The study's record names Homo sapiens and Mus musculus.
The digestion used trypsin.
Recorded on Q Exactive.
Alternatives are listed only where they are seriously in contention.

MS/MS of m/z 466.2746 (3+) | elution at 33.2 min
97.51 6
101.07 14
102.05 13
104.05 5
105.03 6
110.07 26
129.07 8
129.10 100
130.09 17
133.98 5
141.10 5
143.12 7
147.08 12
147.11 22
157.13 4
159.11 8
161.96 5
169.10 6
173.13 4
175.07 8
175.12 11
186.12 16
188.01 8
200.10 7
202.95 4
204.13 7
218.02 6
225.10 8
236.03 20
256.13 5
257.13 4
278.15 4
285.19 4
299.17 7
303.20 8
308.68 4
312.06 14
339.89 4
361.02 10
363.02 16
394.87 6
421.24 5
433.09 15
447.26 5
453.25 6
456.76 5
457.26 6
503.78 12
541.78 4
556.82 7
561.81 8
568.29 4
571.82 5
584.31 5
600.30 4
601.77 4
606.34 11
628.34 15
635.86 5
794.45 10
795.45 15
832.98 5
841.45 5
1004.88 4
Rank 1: GKVTAVHKANIMK - good, 90%
Modifications: none
Theoretical neutral mass: 1395.8020 Da
Neutral mass: 1395.802 Da
Order taken from the database: G1-K2, T4-V6, H7-I11
Annotated peaks:
mz,ion
147.11,y1
278.15,y2
841.45,y7
421.24,y7²⁺
556.82,y10²⁺
606.34,y11²⁺
186.12,b2
285.19,b3
129.10,y1-H2O
130.09,y1-NH3
169.10,b2-NH3
299.17,int ANI
104.05,imm M
110.07,imm H